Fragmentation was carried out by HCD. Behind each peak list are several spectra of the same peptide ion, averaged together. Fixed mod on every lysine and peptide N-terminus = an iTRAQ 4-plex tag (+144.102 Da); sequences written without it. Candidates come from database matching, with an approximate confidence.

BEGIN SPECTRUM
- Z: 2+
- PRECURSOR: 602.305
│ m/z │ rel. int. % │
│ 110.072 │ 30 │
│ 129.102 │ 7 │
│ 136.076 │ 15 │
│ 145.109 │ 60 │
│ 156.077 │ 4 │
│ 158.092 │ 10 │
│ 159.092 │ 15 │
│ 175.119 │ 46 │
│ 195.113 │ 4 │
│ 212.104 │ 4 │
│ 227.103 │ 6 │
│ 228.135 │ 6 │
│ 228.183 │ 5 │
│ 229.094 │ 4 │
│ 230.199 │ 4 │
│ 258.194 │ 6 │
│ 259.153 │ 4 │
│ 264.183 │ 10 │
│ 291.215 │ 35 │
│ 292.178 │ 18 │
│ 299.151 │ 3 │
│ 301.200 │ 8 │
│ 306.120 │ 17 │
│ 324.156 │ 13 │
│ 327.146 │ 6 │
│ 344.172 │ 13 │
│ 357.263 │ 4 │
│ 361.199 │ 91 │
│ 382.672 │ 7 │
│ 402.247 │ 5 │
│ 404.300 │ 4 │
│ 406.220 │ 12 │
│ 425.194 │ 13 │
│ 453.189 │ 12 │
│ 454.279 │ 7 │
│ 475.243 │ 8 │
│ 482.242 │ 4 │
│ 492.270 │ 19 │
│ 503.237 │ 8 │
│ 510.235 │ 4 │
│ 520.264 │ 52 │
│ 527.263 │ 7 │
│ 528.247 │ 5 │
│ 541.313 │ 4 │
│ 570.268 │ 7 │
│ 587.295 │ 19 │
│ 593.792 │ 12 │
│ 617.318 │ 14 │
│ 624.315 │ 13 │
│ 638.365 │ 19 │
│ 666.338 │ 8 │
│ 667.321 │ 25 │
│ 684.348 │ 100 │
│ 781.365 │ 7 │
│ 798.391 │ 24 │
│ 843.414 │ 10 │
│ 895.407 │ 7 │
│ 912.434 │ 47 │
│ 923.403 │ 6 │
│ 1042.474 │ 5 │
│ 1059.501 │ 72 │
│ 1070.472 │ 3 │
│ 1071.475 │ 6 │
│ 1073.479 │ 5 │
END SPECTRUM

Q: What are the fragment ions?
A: 175.119 (y1 +R) | 361.199 (y2 +W) | 587.295 (y4 +PE) | 684.348 (y5 +P) | 798.391 (y6 +N) | 912.434 (y7 +N) | 292.178 (b1 +F) | 406.220 (b2 +N) | 520.264 (b3 +N) | 617.318 (b4 +P) | 843.414 (b6 +PE) | 158.092 (y1-NH3) | 344.172 (y2-NH3) | 570.268 (y4-NH3) | 666.338 (y5-H2O) | 667.321 (y5-NH3) | 781.365 (y6-NH3) | 895.407 (y7-NH3) | 503.237 (b3-NH3) | 264.183 (a1) | 492.270 (a3) | 593.792 (precursor-NH3²⁺) | 195.113 (internal PP) | 212.104 (internal NP) | 227.103 (internal PE) | 229.094 (internal NN) | 324.156 (internal PPE) | 510.235 (internal PPEW) | 159.092 (W immonium) | 145.109 (whole tag)

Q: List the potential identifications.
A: FNNPPEWR (prob. 99%)

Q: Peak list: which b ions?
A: b1, b2, b3, b4 and b6.

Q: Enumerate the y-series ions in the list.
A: y1, y2, y4, y5, y6 and y7.

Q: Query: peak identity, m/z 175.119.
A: Peak m/z 175.119 -> y1: the last residue (R), charge 1+.